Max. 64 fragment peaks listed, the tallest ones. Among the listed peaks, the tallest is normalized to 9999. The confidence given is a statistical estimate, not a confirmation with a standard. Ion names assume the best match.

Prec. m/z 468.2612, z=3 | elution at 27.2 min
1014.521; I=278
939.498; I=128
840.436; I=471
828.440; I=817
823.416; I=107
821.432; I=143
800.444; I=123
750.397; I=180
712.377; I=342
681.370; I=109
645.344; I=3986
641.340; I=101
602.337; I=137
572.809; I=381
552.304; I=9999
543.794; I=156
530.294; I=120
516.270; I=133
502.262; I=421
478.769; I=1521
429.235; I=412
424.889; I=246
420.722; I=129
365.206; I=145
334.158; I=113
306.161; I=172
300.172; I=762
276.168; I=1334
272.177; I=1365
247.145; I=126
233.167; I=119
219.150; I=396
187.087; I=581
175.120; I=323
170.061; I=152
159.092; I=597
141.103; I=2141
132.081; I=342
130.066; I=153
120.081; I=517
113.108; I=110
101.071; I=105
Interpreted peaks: y1 at 175.120, y2 at 276.168, y4 at 502.262, y6 2+ at 365.206, y7 2+ at 429.235, y8 2+ at 478.769, y9 2+ at 552.304, y10 2+ at 645.344, b2 at 300.172, y5-NH3 at 641.340, y6-NH3 at 712.377, y7-NH3 at 840.436, y7-NH3 2+ at 420.722, y8-NH3 at 939.498, y9-NH3 2+ at 543.794, a2 at 272.177, internal FV-CO at 219.150, internal FV at 247.145, internal WF-CO at 306.161, internal WF at 334.158, Imm-Q at 101.071, Imm-F at 120.081, Imm-W at 159.092
Possible peptides:
- LWFVQARPETR, very high
Precursor mass error: +7.2 ppm
Matched intensity: 79%
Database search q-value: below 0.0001
Source protein: Phosphoenolpyruvate synthase (DVU_1833, Q72B07)

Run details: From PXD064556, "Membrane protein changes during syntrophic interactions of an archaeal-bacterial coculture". Species listed for the study: Nitratidesulfovibrio vulgaris str. Hildenborough and Methanococcus maripaludis S2. Sample details: material: whole cells; medium: CCMA medium, anaerobic, 37 °C; time: stationary phase. Protease used: trypsin. Which instrument and fragmentation? Orbitrap Exploris 480 and HCD.